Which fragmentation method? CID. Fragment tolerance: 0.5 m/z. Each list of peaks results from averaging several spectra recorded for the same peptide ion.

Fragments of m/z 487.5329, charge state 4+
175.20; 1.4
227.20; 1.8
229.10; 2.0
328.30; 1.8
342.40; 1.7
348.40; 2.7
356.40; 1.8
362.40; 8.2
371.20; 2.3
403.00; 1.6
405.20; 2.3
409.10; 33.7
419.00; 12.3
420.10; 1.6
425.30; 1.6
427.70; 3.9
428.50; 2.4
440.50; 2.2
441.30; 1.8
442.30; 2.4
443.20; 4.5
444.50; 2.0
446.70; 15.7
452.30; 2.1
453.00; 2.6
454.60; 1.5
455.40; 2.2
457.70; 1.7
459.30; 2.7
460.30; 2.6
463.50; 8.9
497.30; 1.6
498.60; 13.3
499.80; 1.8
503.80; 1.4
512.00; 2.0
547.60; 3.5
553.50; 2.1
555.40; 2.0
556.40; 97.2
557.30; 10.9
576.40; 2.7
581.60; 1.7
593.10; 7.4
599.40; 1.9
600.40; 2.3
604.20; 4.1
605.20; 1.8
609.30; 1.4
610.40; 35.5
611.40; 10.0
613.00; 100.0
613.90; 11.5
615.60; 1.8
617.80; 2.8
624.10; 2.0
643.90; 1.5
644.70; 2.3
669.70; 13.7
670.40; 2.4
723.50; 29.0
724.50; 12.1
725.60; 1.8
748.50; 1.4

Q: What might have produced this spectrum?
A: GIKPTLIIDAAC[Carbamidomethyl]HPSILK (confident, 99%)

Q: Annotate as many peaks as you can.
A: 613.00 = y_11²⁺; 556.40 = y_10²⁺; 610.40 = b_6; 409.10 = y_11³⁺; 723.50 = b_7; 446.70 = y_12³⁺; 669.70 = y_12²⁺; 498.60 = y_9²⁺; 419.00 = b_8²⁺; 724.50 = b_7 isotope; 611.40 = b_6 isotope; 463.50 = y_8²⁺; 362.40 = b_7²⁺; 442.30 = y_4-H2O

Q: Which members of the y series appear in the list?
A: y8, y9, y10, y11 and y12.

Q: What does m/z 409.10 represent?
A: For m/z 409.10, the assignment is y_11³⁺: the last 11 residues (IDAACHPSILK), charge 3+.

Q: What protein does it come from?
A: Starvation-sensing protein RspB (rspB, P38105), residues 226 to 243.

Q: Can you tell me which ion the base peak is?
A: The annotation at m/z 613.00 is y_11²⁺, which stands for the last 11 residues (IDAACHPSILK), charge 2+.